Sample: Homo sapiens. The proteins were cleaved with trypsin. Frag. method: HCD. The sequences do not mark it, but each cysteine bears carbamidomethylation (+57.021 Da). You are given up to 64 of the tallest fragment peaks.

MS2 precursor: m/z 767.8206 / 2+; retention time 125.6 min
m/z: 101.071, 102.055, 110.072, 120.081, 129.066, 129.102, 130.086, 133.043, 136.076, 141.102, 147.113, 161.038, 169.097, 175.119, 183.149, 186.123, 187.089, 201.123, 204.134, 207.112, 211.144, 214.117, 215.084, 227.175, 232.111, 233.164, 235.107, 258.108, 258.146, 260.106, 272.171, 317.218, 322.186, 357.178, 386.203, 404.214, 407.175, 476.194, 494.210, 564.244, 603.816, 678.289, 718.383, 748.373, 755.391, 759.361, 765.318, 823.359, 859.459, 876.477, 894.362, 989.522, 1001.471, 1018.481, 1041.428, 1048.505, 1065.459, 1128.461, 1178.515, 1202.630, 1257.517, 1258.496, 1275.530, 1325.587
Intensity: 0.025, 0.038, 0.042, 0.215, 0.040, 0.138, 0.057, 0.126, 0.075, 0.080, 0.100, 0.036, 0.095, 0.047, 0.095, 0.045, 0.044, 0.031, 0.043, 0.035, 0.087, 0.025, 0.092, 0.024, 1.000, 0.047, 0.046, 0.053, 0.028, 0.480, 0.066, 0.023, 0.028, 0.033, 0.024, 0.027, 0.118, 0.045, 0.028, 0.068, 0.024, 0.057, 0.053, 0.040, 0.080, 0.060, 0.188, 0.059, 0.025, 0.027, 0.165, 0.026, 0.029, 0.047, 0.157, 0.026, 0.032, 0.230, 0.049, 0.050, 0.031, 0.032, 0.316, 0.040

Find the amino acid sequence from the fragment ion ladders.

The precursor, m/z 767.8206 with charge state 2+, has neutral mass 1533.627 Da.

y ladder, starting at 19.018 for water plus a proton, read from the C-terminus:
y1 147.113: +128.095 = K
y3 404.214: +257.101 = a gap (could be A + W, or C(+57.02) + P, or E + Q, in either order)
y4 564.244: +160.030 = C(+57.02)
y5 678.289: +114.045 = N
y6 765.318: +87.029 = S
y7 894.362: +129.044 = E
y8 1041.428: +147.066 = F
y9 1128.461: +87.033 = S
y10 1275.530: +147.069 = F
From the end of the y ladder to the whole peptide (MH+): 259.10 = a gap (could be C(+57.02) + V, or M + Q, in either order)

The b ions, taken from the N-terminus, build up from a proton (1.007):
b2 260.106: +259.099 = a gap (could be C(+57.02) + V, or M + Q, in either order)
b3 407.175: +147.069 = F
b4 494.210: +87.035 = S

What the steps support is [259.099]FSFESNC[257.101]K; they leave the rest open.

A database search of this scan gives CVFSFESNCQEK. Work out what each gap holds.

- C(cam)V: calculated 259.099, observed 259.099
- QE: calculated 257.101, observed 257.101
The peptide's calculated mass is 1533.623 Da.

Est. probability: 99%
Fragment matches:
m/z 147.11: y1
m/z 404.21: y3
m/z 564.24: y4
m/z 678.29: y5
m/z 765.32: y6
m/z 894.36: y7
m/z 1041.43: y8
m/z 1128.46: y9
m/z 1275.53: y10
m/z 260.11: b2
m/z 407.18: b3
m/z 494.21: b4
m/z 129.10: y1-18
m/z 130.09: y1-17
m/z 258.15: y2-18
m/z 386.20: y3-18
m/z 1257.52: y10-18
m/z 1258.50: y10-17
m/z 476.19: b4-18
m/z 133.04: a1
m/z 232.11: a2
m/z 207.11: int(FS-28)
m/z 235.11: int(FS)
m/z 258.11: int(QE)
m/z 101.07: imm(Q)
m/z 102.06: imm(E)
m/z 120.08: imm(F)